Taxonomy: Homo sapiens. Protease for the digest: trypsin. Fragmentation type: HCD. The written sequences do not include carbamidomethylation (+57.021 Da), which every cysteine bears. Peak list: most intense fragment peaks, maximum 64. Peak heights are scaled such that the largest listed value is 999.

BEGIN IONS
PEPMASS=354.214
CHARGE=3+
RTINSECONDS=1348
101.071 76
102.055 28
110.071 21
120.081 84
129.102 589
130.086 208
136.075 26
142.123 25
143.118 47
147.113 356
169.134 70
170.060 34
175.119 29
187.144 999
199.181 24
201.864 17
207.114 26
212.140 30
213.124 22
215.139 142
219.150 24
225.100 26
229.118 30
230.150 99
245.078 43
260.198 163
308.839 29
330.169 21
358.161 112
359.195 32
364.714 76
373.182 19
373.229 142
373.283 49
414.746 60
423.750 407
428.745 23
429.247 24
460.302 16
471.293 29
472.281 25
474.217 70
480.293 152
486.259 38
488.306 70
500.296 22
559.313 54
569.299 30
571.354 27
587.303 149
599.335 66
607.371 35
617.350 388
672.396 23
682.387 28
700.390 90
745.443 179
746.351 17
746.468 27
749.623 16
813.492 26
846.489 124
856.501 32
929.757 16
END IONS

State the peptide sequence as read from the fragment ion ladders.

From precursor m/z 354.214 and charge 3+, the neutral mass comes to 1059.620 Da.

y series, C-terminal residue first, counted from water plus a proton (19.018):
y1 147.113: +128.095 = K
y2 260.198: +113.085 = L/I
y3 373.283: +113.085 = L/I
y4 488.306: +115.023 = D
y5 617.350: +129.044 = E
y6 745.443: +128.093 = K
y7 846.489: +101.046 = T
How far from the last y ion to MH+? 214.14 = a gap that may be L/I + T (this step gives no order)

From these steps alone: [214.14]TKEDLLK. Any L could be I.

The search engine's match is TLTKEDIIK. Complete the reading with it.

214.14 Da is TL, whose residues add up to 214.132.
Whole peptide: calculated 1059.618 Da, measured 1059.620.

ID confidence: 99%
Marked peaks: y3++ at 187.14 | y1-H2O at 129.10 | y7++ at 423.75 | y5 at 617.35 | y1 at 147.11 | y1-NH3 at 130.09 | y6 at 745.44 | y2 at 260.20 | y8++ at 480.29 | b2 at 215.14 | y6++ at 373.23 | y7 at 846.49 | internal EDI at 358.16 | internal TK at 230.15 | y6-NH3++ at 364.71 | y4 at 488.31 | internal TKED at 474.22 | y5-H2O at 599.34 | y7-H2O++ at 414.75 | y3 at 373.28 | internal ED at 245.08 | internal KEDI at 486.26 | internal TKE at 359.20 | internal TK-H2O at 212.14 | internal DI at 229.12 | y8-H2O++ at 471.29 | imm(E) at 102.06